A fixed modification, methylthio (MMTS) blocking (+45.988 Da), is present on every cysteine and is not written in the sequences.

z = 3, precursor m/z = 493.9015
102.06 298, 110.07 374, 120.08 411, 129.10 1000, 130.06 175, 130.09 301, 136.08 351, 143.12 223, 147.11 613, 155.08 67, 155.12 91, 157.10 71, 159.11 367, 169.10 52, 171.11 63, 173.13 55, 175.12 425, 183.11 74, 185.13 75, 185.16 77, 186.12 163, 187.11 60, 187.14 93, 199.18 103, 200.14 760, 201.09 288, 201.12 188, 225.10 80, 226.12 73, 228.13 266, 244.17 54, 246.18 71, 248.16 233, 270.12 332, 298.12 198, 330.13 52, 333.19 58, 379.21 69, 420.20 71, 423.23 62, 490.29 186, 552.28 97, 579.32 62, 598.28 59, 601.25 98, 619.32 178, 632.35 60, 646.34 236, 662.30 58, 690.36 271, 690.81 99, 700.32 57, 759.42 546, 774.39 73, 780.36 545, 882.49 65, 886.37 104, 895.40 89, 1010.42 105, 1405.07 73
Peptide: VGGAGKDDPMETFR, probability 99%
Modifications: none
Molecular formula: C62H98N18O22S
Calculated mass: 1478.6824 Da
Error: +0.2 ppm
Neutral mass: 1478.683 Da
Peak identities: 102.06 -> imm(E), 120.08 -> imm(F), 129.10 -> a2, 157.10 -> b2, 175.12 -> y1, 186.12 -> a3, 423.23 -> y3, 552.28 -> y4, 598.28 -> y10 2+, 662.30 -> y12 2+, 690.81 -> y13 2+, 700.32 -> b8, 780.36 -> y6, 895.40 -> y7, 1010.42 -> y8

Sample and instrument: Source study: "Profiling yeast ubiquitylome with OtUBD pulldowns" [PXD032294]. The sample comes from Saccharomyces cerevisiae. Conditions of this sample: material: whole cell lysate, affinity pulldown eluate; medium: YPD; time: mid-exponential phase. The digestion used trypsin. What were the spectra measured on? Q Exactive.